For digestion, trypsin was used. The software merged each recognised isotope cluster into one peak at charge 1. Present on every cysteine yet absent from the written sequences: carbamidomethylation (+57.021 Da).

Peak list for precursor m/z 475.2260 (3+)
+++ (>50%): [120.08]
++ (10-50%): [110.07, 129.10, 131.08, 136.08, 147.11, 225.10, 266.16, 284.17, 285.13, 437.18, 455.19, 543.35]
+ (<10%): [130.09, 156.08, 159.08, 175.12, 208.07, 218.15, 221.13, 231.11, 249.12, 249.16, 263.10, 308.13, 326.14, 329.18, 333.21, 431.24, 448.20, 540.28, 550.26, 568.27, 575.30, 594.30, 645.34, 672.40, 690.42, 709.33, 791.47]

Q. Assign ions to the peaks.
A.
147.11 → y1 +K
284.17 → y2 +H
431.24 → y3 +F
594.30 → y4 +Y
709.33 → y5 +D
225.10 → b2 +SH
326.14 → b3 +T
455.19 → b4 +E
568.27 → b5 +I
129.10 → y1-18
130.09 → y1-17
266.16 → y2-18
308.13 → b3-18
437.18 → b4-18
550.26 → b5-18
540.28 → a5
263.10 → internal FD
285.13 → internal FH
448.20 → internal YFH
110.07 → imm(H)
120.08 → imm(F)
136.08 → imm(Y)

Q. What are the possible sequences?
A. SHTEIFDYFHK
ID confidence: 99%

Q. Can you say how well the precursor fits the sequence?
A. The theoretical value, m/z 475.2262, yields a relative error of -0.5 ppm.

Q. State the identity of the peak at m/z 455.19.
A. The peak at m/z 455.19 is the ion b4, which here means the first 4 residues (SHTE), charge 1+.

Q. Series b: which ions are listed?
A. b2, b3, b4 and b5.

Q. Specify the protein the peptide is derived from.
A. SFRICE_015520 (SFRICE_015520, A0A2H1WMD7, Spodoptera frugiperda), residues 91 to 101.